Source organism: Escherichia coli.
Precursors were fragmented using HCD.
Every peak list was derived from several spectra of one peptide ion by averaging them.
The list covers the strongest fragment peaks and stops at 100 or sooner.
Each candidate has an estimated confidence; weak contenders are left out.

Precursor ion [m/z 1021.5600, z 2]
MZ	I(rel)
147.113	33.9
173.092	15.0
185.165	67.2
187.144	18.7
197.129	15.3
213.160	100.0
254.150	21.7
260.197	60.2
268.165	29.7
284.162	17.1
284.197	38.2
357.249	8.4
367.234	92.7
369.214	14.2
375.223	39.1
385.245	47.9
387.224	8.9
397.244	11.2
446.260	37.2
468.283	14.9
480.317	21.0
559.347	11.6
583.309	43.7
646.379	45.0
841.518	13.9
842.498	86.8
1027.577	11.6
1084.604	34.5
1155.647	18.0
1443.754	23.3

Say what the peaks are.
- y1, 147.113
- y2, 260.197
- y3, 375.223
- y4, 446.260
- y5, 559.347
- y6, 646.379
- y8, 842.498
- y10, 1027.577
- y11, 1084.604
- y12, 1155.647
- y15, 1443.754
- b2, 213.160
- b3, 284.197
- b4, 385.245
- b4-H2O, 367.234
- b5-H2O, 480.317
- a2, 185.165
- a4, 357.249
- internal AT, 173.092
- internal PV, 197.129
- internal PVS, 284.162
- internal ATIT, 387.224
- internal PVSL, 397.244
- internal PVSLA, 468.283
- internal PVSLAN[Deamidated], 583.309

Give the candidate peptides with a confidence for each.
IVATITSNSAGGQPVSLAN[Deamidated]LK - 0.99